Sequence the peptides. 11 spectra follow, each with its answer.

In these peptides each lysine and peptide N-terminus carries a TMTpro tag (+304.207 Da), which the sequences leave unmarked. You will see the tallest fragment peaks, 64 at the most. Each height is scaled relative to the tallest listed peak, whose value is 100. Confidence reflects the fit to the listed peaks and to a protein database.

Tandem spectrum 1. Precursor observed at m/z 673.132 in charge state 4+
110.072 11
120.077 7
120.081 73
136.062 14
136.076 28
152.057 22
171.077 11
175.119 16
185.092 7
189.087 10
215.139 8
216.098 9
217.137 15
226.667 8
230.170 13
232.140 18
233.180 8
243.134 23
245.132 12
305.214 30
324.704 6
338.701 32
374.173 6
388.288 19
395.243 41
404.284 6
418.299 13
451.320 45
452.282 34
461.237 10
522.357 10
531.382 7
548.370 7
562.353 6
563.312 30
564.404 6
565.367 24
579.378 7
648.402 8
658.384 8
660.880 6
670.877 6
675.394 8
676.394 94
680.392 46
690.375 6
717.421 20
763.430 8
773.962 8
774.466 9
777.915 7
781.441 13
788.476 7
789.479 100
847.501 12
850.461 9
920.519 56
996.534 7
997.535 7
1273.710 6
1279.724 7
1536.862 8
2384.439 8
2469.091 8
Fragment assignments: 120.081: imm. F | 305.214: intact tag | 451.320: y1 | 452.282: b1 | 562.353: y2-NH3 | 565.367: b2 | 579.378: y2 | 660.880: y8++ | 680.392: b3 | 717.421: y9++ | 763.430: b4-H2O | 773.962: y10++ | 774.466: y10++ 13C | 781.441: b4 | 847.501: y11++ | 850.461: b5-H2O | 996.534: b6 | 997.535: b6 13C
Best candidate: FIDTSQFILNRLEQTQK (prob. 0.99)
PTMs: only the fixed ones

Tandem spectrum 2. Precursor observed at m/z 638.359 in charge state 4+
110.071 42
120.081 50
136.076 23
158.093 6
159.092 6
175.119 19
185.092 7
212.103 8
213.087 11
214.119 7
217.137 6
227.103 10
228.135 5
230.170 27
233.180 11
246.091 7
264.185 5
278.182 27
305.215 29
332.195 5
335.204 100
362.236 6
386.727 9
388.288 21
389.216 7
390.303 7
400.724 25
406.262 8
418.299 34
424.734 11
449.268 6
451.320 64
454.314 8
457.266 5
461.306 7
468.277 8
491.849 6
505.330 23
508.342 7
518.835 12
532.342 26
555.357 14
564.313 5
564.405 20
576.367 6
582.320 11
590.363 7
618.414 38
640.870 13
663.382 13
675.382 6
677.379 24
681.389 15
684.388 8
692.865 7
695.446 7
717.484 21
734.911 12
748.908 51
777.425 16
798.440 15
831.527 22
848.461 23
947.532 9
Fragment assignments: 305.215: intact tag | 362.236: b1 | 451.320: y1 | 454.314: b3++ | 518.835: b4++ | 564.405: y2 | 640.870: b6++ | 675.382: b7-H2O++ | 684.388: b7++ | 695.446: y3 | 748.908: b8++ | 798.440: b9++
Best candidate: GKIEEDSEVLM(+15.99)MIK (prob. 0.90) / GKIEEDSEVLMM(+15.99)IK (prob. 0.05)
Same sequence; the site is what is uncertain.
PTMs: oxidation on M11

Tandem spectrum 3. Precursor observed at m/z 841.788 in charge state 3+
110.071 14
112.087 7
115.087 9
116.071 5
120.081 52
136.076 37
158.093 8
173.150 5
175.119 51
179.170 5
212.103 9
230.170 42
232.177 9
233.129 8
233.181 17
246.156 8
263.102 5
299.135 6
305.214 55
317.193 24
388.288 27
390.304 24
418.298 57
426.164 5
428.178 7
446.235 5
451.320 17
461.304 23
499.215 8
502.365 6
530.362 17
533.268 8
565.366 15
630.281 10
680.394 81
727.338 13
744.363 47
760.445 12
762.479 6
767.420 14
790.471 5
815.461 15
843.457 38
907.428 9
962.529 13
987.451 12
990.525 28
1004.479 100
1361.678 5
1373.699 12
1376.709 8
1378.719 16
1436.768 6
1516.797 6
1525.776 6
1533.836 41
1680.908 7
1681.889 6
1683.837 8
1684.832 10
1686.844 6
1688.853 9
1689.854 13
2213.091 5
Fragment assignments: 112.087: imm. R-NH3 | 120.081: imm. F | 136.076: imm. Y | 158.093: y1-NH3 | 175.119: y1 | 212.103: PN internal | 246.156: y2 | 263.102: FD internal | 299.135: PNS internal | 305.214: intact tag | 317.193: y3 | 390.304: a1 | 418.298: b1 | 426.164: FDY internal | 428.178: PNSE internal | 446.235: y4 | 499.215: PNSEA internal | 502.365: PK-CO internal | 530.362: PK internal | 533.268: y5 | 565.366: b2 | 630.281: y6-NH3 | 680.394: b3 | 727.338: y7-NH3 | 744.363: y7 | 760.445: b7++ | 767.420: y11++ | 815.461: a4 | 843.457: b4 | 907.428: y8 | 962.529: a5 | 987.451: y9-NH3 | 990.525: b5 | 1004.479: y9 | 1516.797: y11-NH3 | 1533.836: y11 | 1680.908: y12
Best candidate: LFDYFPKPYPNSEAAR (prob. 0.99)
PTMs: only the fixed ones

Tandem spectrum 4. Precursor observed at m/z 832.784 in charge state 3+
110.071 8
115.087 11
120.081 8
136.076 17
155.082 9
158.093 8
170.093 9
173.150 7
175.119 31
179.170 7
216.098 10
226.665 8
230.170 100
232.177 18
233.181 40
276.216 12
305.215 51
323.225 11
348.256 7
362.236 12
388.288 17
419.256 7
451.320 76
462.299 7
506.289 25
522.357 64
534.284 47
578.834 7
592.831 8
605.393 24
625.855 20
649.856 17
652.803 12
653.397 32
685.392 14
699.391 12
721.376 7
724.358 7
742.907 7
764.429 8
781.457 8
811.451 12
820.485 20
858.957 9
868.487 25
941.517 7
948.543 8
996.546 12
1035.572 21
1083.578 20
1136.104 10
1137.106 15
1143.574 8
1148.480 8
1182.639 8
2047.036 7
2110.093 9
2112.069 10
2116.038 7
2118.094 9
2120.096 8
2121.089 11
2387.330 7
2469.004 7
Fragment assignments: 305.215: intact tag | 362.236: b1 | 419.256: b2 | 451.320: y1 | 506.289: a3 | 522.357: y2 | 534.284: b3 | 653.397: y3 | 764.429: y4-NH3 | 781.457: y4 | 811.451: precursor-CH4SO+++ | 868.487: y5 | 996.546: y6 | 1083.578: y7 | 1182.639: y8 | 2118.094: y14-NH3
Best candidate: GGDM(+15.99)SKNVSQSQMAK (prob. 0.99)
PTMs: oxidation on M4

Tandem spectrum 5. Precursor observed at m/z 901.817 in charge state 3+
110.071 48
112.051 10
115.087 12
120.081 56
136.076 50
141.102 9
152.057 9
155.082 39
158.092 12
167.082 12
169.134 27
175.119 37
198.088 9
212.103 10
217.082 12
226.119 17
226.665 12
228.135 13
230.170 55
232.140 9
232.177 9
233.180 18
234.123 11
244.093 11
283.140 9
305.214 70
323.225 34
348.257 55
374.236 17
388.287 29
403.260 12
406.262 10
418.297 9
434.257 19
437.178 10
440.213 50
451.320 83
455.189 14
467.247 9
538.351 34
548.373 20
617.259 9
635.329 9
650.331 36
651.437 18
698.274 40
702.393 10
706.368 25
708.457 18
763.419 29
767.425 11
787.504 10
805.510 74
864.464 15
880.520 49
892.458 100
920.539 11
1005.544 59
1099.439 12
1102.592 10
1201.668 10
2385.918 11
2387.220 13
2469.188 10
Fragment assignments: 226.119: PGA internal | 244.093: DGA internal | 283.140: PGAG internal | 305.214: intact tag | 403.260: y5++ | 406.262: a1 | 434.257: b1 | 451.320: y1 | 455.189: PGAGGD internal | 538.351: y2 | 650.331: b3 | 651.437: y3 | 708.457: y4 | 763.419: b4 | 787.504: y5-H2O | 805.510: y5 | 864.464: a5 | 892.458: b5 | 920.539: y6 | 1005.544: b6 | 1102.592: b7 | 1201.668: b8
Best candidate: ESELELPVPGAGGDGADPGLSK (prob. 0.99)
PTMs: only the fixed ones

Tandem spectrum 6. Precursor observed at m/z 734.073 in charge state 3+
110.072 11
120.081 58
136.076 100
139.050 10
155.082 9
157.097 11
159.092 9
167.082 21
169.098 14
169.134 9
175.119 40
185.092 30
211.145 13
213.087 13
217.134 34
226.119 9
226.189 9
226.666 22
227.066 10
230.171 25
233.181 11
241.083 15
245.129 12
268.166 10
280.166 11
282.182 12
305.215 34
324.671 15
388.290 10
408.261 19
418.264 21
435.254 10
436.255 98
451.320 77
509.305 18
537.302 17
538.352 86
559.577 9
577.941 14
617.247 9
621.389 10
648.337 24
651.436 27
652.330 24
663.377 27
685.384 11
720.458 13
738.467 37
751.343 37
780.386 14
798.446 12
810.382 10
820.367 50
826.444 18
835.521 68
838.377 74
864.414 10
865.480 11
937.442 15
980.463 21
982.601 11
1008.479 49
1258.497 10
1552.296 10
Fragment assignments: 120.081: imm. F | 157.097: PS-CO internal | 167.082: PS-H2O internal | 185.092: PS internal | 211.145: LP internal | 213.087: PD internal | 217.134: PF-CO internal | 245.129: PF internal | 282.182: ALP internal | 305.215: intact tag | 408.261: a1 | 418.264: y5++ | 436.255: b1 | 451.320: y1 | 538.352: y2 | 648.337: b3 | 651.436: y3 | 720.458: y4-H2O | 738.467: y4 | 751.343: b4 | 810.382: a5 | 820.367: b5-H2O | 835.521: y5 | 838.377: b5 | 937.442: b6 | 1008.479: b7
Best candidate: MPDCSVALPFPSISK (prob. 0.99)
PTMs: only the fixed ones

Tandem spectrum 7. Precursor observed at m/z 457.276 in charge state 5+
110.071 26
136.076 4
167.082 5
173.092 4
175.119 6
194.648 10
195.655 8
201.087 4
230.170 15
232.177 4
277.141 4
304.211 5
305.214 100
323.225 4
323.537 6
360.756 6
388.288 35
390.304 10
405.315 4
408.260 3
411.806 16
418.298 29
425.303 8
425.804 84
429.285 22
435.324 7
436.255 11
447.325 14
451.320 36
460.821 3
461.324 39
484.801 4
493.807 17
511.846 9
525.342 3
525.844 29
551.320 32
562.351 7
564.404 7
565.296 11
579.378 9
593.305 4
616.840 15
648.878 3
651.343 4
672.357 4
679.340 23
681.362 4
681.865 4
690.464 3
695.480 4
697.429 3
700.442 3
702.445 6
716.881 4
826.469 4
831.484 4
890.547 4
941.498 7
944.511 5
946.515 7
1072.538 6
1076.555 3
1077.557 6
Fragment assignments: 110.071: imm. H | 173.092: AE-CO internal | 201.087: AE internal | 305.214: intact tag | 360.756: y3++ | 390.304: a1 | 418.298: b1 | 425.804: b2++ | 429.285: y4++ | 451.320: y1 | 461.324: b3++ | 484.801: y5-H2O++ | 493.807: y5++ | 525.844: b4++ | 551.320: y6++ | 564.404: y2 | 616.840: y7++ | 648.878: b6++ | 672.357: y8-H2O++ | 681.362: y8++ | 681.865: y8++ 13C | 716.881: y9++
Best candidate: LKAEMDEHRLK (prob. 0.99)
PTMs: only the fixed ones

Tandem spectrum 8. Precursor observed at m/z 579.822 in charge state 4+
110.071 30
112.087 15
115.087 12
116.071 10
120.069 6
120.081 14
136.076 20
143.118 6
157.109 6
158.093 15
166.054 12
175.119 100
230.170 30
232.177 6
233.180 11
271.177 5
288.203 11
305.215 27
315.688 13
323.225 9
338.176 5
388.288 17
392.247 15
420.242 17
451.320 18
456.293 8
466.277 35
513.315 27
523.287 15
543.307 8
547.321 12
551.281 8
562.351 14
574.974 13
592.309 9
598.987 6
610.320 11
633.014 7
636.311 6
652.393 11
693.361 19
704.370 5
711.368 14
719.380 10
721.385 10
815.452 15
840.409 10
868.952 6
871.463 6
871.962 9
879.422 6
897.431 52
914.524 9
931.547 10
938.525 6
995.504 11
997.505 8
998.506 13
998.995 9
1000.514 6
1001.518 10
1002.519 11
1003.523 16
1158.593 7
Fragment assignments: 112.087: imm. R-NH3 | 136.076: imm. Y | 157.109: y1-H2O | 158.093: y1-NH3 | 175.119: y1 | 271.177: y2-NH3 | 288.203: y2 | 305.215: intact tag | 392.247: a1 | 420.242: b1 | 456.293: y4 | 466.277: y8++ | 513.315: y5 | 523.287: a2 | 551.281: b2 | 633.014: y14+++ | 652.393: y6-NH3 | 693.361: b7++ | 815.452: y7-NH3 | 914.524: y8-NH3 | 931.547: y8 | 1158.593: y10-NH3
Best candidate: DMTGKEDVYRGPAIR (prob. 0.99)
PTMs: only the fixed ones

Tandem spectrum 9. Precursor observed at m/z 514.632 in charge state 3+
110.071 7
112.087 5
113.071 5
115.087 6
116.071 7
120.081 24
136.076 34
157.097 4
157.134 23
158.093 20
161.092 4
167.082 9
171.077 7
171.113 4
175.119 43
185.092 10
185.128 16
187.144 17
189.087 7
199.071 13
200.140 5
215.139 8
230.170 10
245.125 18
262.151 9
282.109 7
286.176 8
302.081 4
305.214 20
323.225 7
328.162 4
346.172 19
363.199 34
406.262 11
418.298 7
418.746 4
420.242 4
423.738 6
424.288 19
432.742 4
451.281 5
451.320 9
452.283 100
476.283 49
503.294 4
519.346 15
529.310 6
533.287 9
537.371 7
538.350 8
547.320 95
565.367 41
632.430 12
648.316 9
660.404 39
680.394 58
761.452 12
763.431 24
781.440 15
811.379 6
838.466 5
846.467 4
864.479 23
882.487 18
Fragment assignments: 112.087: imm. R-NH3 | 120.081: imm. F | 157.134: LA-CO internal | 158.093: y1-NH3 | 161.092: TS-CO internal | 171.077: TS-H2O internal | 175.119: y1 | 185.128: LA internal | 187.144: TL-CO internal | 189.087: TS internal | 215.139: TL internal | 245.125: y2-NH3 | 262.151: y2 | 286.176: TLA internal | 305.214: intact tag | 346.172: y3-NH3 | 363.199: y3 | 424.288: a1 | 452.283: b1 | 476.283: y4 | 529.310: y5-H2O | 537.371: a2 | 547.320: y5 | 565.367: b2 | 660.404: y6 | 680.394: b3 | 761.452: y7 | 763.431: b4-H2O | 781.440: b4 | 864.479: b5-H2O | 882.487: b5
Best candidate: FIDTTLAITSR (prob. 0.99)
PTMs: only the fixed ones

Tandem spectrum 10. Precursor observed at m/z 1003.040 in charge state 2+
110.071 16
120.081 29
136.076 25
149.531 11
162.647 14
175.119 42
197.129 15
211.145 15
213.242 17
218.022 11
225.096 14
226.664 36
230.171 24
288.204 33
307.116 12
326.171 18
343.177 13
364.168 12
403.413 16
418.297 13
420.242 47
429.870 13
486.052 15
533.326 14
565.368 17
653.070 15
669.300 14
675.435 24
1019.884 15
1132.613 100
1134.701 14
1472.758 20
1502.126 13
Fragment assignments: 120.081: imm. F | 175.119: y1 | 197.129: PV internal | 211.145: LP internal | 288.204: y2 | 326.171: PVE internal | 420.242: b1 | 533.326: b2 | 1132.613: y10 | 1472.758: y13
Best candidate: DLPQDPVELAMFGLR (prob. 0.90)
PTMs: only the fixed ones

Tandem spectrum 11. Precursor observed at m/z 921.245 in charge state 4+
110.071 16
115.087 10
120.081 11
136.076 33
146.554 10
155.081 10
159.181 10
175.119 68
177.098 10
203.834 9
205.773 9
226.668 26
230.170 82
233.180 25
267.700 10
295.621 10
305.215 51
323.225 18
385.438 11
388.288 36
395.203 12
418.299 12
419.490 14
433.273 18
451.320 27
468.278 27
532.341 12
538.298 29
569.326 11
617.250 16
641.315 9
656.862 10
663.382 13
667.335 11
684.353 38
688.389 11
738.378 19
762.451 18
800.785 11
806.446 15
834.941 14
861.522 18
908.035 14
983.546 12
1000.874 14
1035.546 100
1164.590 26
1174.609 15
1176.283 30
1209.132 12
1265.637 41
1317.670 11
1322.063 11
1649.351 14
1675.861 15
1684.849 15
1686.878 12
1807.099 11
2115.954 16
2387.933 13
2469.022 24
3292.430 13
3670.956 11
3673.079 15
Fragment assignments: 136.076: imm. Y | 175.119: y1 | 305.215: intact tag | 468.278: b1 | 538.298: y4 | 569.326: b2 | 667.335: y5 | 684.353: b3 | 688.389: b7++ | 738.378: y6 | 806.446: b13+++ | 1035.546: y9 | 1164.590: y10 | 1265.637: y11
Best candidate: YTDATSKYESVMKTEPSIAEYTVR (prob. 0.90)
PTMs: only the fixed ones

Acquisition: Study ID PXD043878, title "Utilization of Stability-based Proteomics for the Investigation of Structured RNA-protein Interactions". The specimen is from Homo sapiens. Protease: trypsin. Note that the data were acquired on Orbitrap Exploris 480 with HCD fragmentation.